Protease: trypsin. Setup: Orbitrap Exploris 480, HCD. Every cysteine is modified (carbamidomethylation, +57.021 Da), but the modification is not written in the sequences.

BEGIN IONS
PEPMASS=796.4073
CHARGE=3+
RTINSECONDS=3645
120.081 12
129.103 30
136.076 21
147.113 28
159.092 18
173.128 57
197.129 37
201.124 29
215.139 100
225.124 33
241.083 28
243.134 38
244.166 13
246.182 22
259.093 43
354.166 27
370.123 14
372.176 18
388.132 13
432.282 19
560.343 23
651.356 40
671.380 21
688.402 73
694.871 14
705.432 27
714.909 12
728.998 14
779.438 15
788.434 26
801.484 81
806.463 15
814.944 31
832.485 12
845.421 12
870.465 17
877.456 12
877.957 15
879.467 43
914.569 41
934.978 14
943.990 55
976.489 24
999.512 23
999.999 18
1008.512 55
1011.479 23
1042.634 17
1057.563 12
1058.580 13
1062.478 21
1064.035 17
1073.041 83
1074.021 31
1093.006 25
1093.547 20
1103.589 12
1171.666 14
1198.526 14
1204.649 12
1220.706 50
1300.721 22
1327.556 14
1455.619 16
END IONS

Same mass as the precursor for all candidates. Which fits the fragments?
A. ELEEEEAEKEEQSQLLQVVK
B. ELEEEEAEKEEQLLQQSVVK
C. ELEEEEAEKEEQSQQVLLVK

B
A count of matched b and y ions gives 16 for A, 20 for B and 15 for C.

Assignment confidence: 0.90
Assigned peaks: 129.103 is y(1)-H2O, 147.113 is y(1), 173.128 is y(3)(2+), 215.139 is a(2), 225.124 is b(2)-H2O, 241.083 is EE-H2O internal, 243.134 is b(2), 246.182 is y(2), 259.093 is EE internal, 354.166 is b(3)-H2O, 372.176 is b(3), 432.282 is y(4), 560.343 is y(5), 671.380 is y(6)-NH3, 688.402 is y(6), 714.909 is y(12)(2+), 779.438 is y(13)(2+), 801.484 is y(7), 814.944 is y(14)(2+), 870.465 is y(15)-H2O(2+), 879.467 is y(15)(2+), 914.569 is y(8), 934.978 is y(16)-H2O(2+), 943.990 is y(16)(2+), 999.512 is y(17)-H2O(2+), 999.999 is y(17)-NH3(2+), 1008.512 is y(17)(2+), 1042.634 is y(9), 1064.035 is y(18)-H2O(2+), 1073.041 is y(18)(2+), 1171.666 is y(10), 1198.526 is b(10)-H2O, 1300.721 is y(11), 1327.556 is b(11)-H2O, 1455.619 is b(12)-H2O